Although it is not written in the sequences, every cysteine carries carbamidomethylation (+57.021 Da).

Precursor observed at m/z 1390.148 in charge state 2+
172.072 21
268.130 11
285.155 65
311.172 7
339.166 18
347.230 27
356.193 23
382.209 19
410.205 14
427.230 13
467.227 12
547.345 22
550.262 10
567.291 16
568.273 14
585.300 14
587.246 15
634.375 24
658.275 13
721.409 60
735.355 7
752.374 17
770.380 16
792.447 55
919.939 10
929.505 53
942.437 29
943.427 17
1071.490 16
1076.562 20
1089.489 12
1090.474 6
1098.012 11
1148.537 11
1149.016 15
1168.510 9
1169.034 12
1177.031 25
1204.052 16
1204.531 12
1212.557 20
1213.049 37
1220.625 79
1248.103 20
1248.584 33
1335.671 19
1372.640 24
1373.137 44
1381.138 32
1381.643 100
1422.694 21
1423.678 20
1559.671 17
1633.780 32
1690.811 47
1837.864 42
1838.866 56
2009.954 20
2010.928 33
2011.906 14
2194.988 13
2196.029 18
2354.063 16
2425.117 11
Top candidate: NGLAAGTGQGDFGPNSDGSFHASSSLTVK
Confidence in the match: 99%
Modifications: none | Molecular formula: C117H179N35O44 | Neutral mass: 2778.281 Da | Order not fixed by the main ion series: N1-G2, G8-Q9, G10-D11, P14-N15, G18-S19, S25-L26, T27-K29
Annotation: 172.072 is b2; 268.130 is b3-NH3; 285.155 is b3; 339.166 is b4-NH3; 347.230 is y3; 356.193 is b4; 410.205 is b5-NH3; 427.230 is b5; 467.227 is b6-NH3; 547.345 is y5; 567.291 is b7-H2O; 568.273 is b7-NH3; 585.300 is b7; 634.375 is y6; 721.409 is y7; 752.374 is b9-H2O; 770.380 is b9; 792.447 is y8; 929.505 is y9; 942.437 is b11; 1071.490 is b12-H2O; 1076.562 is y10; 1089.489 is b12; 1098.012 is y22++; 1148.537 is y23++; 1168.510 is y24-NH3++; 1177.031 is y24++; 1204.052 is y25-NH3++; 1212.557 is y25++; 1213.049 is y25++ 13C; 1220.625 is y12; 1335.671 is y13; 1381.138 is precursor-H2O++; 1381.643 is precursor-NH3++; 1422.694 is y14; 1559.671 is b17; 1633.780 is y16; 1690.811 is y17; 1837.864 is y18; 1838.866 is y18 13C; 2194.988 is y22

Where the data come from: The material is from Homo sapiens. Digest: trypsin. Tandem mass spectra were obtained by HCD.